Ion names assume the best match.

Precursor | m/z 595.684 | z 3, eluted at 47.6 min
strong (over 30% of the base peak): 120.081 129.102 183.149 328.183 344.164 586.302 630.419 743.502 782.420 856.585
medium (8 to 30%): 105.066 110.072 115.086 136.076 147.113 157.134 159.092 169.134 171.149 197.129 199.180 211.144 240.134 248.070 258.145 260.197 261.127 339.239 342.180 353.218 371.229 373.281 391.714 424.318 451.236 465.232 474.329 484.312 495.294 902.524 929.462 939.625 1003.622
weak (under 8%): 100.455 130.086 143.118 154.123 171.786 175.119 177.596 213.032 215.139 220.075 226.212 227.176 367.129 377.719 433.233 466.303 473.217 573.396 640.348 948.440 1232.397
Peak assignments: 129.102 [y1-H2O] | 130.086 [y1-NH3] | 147.113 [y1] | 169.134 [internal PV-CO] | 183.149 [internal PI-CO] | 197.129 [internal PV] | 199.180 [internal LL-CO] | 211.144 [internal PI] | 215.139 [internal TL] | 220.075 [a2] | 227.176 [internal LL] | 240.134 [internal GVT-H2O] | 248.070 [b2] | 258.145 [internal GVT] | 260.197 [y2] | 261.127 [internal M[+15.9949]L] | 339.239 [internal KPI] | 342.180 [b6^2] | 344.164 [internal PVM[+15.9949]] | 371.229 [internal LGVT] | 373.281 [y3] | 391.714 [b7^2] | 465.232 [b8^2] | 473.217 [b4] | 474.329 [y4] | 573.396 [y5] | 586.302 [b5] | 630.419 [y6] | 743.502 [y7] | 782.420 [b7] | 856.585 [y8] | 929.462 [b8] | 939.625 [y9-CH4SO] | 1003.622 [y9]
Candidates, best first:
1. SC[+57.0215]KPIPVM[+15.9949]LLGVTLLK | 99%
Modifications: carbamidomethylation on C2 and oxidation on M8; Chemical formula: C81H145N19O21S2; Theoretical neutral mass: 1784.0304 Da; Intensity explained: 68%; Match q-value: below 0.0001; From protein: Solute carrier family 35 member B1 (Slc35b1, P97858); Order taken from the database: S1-C2, K3-P4

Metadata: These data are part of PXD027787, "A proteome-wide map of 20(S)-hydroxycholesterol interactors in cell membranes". Source species: Mus musculus. Conditions of this sample: strain: NIH3T3; material: cell lysate; extract: biotinylated 20(S)-hydroxycholesterol probe pulldown. Peptides were generated by digestion with trypsin. Peptide fragmentation: HCD.